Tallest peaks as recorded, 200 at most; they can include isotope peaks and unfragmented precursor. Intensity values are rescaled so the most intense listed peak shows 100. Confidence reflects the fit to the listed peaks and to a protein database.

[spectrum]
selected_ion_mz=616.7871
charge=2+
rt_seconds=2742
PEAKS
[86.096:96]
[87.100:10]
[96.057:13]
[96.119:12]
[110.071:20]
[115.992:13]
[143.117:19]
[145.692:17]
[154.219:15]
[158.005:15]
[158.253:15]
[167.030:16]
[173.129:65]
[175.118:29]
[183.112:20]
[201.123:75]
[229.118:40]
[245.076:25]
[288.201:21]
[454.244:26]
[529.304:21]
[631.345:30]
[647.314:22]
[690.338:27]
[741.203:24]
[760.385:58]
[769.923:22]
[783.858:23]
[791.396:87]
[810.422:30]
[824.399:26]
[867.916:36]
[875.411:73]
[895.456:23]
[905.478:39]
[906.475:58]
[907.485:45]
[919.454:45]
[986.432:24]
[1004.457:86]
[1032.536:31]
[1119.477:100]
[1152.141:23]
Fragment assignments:
y1 +R: 175.12
y2 +L: 288.20
y5 +EDV: 631.35
y6 +E: 760.39
y7 +D: 875.41
y8 +E: 1004.46
y9 +D: 1119.48
b2 +LD: 229.12
y8-H2O: 986.43
a2: 201.12
internal DE: 245.08
imm L/I: 86.10
imm L/I iso1: 87.10
Candidates, best first: {"LDEDEEDVLR": 0.99}
Formula: C50H81N13O23
Mass error: +2.3 ppm
Backbone bonds with an ion: 7 of 9
Protein match: PH domain-containing protein (TGME49_202120, S8GEJ5)
Precursor neutral mass: 1231.560 Da

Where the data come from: Source organism: Toxoplasma gondii ME49. Sample details: strain: ME49; extract: in-gel tryptic digest. Proteins were cut into peptides with trypsin. Source instrument: Orbitrap Eclipse.